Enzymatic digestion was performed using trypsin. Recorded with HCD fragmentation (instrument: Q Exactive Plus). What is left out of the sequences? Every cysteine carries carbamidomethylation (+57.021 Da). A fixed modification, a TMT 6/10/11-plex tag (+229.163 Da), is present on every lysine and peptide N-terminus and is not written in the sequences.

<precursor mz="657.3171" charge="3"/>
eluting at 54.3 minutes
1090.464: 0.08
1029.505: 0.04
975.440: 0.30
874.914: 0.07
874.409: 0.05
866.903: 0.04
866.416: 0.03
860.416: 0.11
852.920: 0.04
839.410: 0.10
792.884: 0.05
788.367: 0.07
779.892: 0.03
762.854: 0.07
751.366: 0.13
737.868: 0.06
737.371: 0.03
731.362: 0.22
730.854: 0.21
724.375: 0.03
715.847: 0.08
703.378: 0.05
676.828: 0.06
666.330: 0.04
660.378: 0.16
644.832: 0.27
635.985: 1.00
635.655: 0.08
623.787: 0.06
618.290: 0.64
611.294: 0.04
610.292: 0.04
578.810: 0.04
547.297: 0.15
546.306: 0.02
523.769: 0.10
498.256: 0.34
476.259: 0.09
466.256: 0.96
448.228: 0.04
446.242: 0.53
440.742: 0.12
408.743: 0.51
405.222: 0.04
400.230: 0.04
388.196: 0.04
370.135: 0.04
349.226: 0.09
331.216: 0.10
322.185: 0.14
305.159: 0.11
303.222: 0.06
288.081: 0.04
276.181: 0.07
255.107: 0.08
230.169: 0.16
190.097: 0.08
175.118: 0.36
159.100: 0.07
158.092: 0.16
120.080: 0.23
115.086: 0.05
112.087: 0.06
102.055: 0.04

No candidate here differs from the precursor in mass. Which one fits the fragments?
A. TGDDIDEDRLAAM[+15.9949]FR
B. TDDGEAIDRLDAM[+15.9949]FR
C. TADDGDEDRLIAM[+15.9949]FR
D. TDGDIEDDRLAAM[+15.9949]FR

Option D. Compare the matched b and y ions: 14 for A, 9 for B, 5 for C and 17 for D.

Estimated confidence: 0.99
Labelled peaks:
m/z 102.055: imm. E
m/z 112.087: imm. R-NH3
m/z 120.080: imm. F
m/z 158.092: y1-NH3
m/z 175.118: y1
m/z 230.169: intact tag
m/z 288.081: internal-DGD
m/z 303.222: a1
m/z 305.159: y2-NH3
m/z 322.185: y2
m/z 331.216: b1
m/z 405.222: y3-CH4SO
m/z 408.743: y7-CH4SO++
m/z 440.742: y7++
m/z 446.242: b2
m/z 466.256: y8-CH4SO++
m/z 476.259: y4-CH4SO
m/z 498.256: y8++
m/z 547.297: y5-CH4SO
m/z 611.294: y5
m/z 618.290: b4
m/z 623.787: b9++
m/z 635.985: precursor-CH4SO+++
m/z 644.832: y11-CH4SO++
m/z 660.378: y6-CH4SO
m/z 676.828: y11++
m/z 715.847: b11++
m/z 724.375: y6
m/z 730.854: y13-CH4SO++
m/z 731.362: y13-CH4SO++ iso1
m/z 751.366: b12++
m/z 762.854: y13++
m/z 860.416: b6
m/z 975.440: b7
m/z 1090.464: b8